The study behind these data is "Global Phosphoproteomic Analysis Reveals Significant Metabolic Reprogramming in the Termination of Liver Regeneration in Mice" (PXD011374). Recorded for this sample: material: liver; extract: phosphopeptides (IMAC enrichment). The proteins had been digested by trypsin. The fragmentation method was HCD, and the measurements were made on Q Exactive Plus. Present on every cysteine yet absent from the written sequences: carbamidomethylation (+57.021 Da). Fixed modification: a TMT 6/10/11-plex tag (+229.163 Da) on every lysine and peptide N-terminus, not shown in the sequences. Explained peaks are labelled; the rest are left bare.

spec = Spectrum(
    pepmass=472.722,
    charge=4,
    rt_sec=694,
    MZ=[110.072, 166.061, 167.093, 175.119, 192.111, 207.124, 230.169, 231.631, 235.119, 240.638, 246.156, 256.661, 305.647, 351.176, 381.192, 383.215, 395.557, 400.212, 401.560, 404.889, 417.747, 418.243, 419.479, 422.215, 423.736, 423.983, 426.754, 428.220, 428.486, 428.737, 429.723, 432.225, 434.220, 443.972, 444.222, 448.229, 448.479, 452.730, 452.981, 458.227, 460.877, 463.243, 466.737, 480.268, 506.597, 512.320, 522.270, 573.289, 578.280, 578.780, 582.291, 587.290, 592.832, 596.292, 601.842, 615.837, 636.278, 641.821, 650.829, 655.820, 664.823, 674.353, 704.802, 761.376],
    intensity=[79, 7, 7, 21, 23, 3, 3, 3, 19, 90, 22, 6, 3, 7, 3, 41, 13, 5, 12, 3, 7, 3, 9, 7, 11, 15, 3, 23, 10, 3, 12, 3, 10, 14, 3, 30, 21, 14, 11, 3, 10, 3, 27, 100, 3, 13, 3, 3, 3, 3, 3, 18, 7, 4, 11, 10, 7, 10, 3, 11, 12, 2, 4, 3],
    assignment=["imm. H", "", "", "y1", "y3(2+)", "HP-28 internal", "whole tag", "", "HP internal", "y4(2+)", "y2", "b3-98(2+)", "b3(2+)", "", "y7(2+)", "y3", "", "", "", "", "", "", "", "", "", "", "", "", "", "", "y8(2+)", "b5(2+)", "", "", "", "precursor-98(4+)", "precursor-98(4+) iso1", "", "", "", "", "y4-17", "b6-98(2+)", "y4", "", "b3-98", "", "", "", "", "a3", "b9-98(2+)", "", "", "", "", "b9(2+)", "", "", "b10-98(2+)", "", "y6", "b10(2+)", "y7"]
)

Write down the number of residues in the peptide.
Peptide length = 14 residues.

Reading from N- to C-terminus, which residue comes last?
Arginine, i.e. R.

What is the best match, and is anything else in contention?
1. GRS[Phospho]PRS[Phospho]PSGHPHAR [confident, 99%]

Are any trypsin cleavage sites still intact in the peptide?
2; cleavage was missed after R2 and R5.

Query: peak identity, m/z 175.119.
Peak at m/z 175.119, assigned y1: the last residue (R), charge 1+.

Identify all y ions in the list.
y1, y2, y3, y4, y6, y7 and y8.